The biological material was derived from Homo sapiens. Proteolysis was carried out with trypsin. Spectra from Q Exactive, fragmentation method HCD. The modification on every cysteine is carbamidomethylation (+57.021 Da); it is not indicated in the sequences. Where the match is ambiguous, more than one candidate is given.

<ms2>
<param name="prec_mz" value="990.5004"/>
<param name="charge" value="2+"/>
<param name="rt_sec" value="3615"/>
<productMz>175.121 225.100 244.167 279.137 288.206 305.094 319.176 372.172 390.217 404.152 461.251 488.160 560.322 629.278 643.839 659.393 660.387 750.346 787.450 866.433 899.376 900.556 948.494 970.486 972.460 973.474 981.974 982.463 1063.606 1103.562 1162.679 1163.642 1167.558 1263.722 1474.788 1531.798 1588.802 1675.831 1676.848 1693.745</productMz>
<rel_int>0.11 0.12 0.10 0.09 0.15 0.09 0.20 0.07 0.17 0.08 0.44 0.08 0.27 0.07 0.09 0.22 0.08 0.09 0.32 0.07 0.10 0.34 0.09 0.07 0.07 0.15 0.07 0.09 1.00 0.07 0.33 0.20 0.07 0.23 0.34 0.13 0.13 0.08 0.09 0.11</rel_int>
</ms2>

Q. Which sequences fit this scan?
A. SGCSGGPNTVYLQVVAAGSR
Probability: 0.99

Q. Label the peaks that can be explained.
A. {"175.12": "y1", "305.09": "b3", "319.18": "y3", "390.22": "y4", "461.25": "y5", "488.16": "b6-H2O", "560.32": "y6", "659.39": "y7", "787.45": "y8", "899.38": "b10-H2O", "981.97": "precursor-NH3++", "1063.61": "y10", "1162.68": "y11", "1263.72": "y12", "1474.79": "y14"}

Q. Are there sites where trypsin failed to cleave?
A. It has none.